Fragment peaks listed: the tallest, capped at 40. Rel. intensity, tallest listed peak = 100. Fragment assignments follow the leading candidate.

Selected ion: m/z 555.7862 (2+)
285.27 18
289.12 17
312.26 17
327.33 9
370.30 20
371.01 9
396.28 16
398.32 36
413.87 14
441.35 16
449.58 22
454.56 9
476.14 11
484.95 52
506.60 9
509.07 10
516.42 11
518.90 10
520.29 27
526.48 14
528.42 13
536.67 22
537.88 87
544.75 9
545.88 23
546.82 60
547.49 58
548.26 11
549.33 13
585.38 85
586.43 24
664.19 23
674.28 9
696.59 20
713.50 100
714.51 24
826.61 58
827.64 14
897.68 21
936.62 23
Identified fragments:
y2	312.26
y3	441.35
y4	528.42
y5	585.38
y6	713.50
y7	826.61
y7++	413.87
y8	897.68
y8++	449.58
y9++	484.95
b4	285.27
b5	398.32
b6	526.48
b10	936.62
precursor-H2O++	546.82
y5 13C	586.43
y6 13C	714.51
y7 13C	827.64
Best hit: AAAALQGSEHR (confidence 99%)
PTMs: none
Elemental formula: C45H75N17O16
Bonds covered: 9 of 10
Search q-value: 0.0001
Precursor neutral mass: 1109.558 Da
Residues the ladder does not order: none

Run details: Taxon: Selaginella moellendorffii. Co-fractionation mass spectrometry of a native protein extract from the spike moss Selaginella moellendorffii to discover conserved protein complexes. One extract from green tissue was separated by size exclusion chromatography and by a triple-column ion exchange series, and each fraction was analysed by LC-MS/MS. Digestion protease: trypsin. The mass spectrometer used for acquisition was Orbitrap Fusion Lumos. Fragments were measured at unit resolution, so match them within 0.5 m/z.